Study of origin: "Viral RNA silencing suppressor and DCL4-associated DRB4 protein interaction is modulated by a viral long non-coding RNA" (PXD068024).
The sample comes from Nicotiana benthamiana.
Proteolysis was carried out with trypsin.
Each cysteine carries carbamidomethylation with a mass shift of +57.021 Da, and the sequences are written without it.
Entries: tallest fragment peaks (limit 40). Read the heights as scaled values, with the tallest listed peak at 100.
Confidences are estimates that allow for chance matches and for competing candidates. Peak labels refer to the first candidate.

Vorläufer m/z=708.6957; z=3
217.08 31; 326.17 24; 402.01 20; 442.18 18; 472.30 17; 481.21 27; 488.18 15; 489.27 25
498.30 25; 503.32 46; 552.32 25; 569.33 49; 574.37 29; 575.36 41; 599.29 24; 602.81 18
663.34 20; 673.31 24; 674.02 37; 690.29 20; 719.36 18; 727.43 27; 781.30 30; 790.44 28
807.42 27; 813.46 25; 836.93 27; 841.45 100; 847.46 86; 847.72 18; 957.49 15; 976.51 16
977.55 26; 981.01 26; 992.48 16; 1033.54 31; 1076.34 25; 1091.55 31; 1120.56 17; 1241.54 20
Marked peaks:
y4 503.32
y5 +A 574.37
y7 +SE 790.44
y8 +G 847.46
y9 +W 1033.54
y10 +S 1120.56
b5 569.33
b8 +TGN 841.45
b10 +YS 1091.55
b5-NH3 552.32
int LRLD 498.30
Call: ALRLDTGNYSWGSEAVTRK
Estimated probability: 0.90
Mods: none
Formula: C92H146N28O30
Theoretical neutral mass: 2123.0760 Da
Bond coverage: 8 of 18
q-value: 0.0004
Observed mass: 2123.065 Da
Order not fixed by the main ion series: A1-D5, T6-N8, S13-E14, V16-K19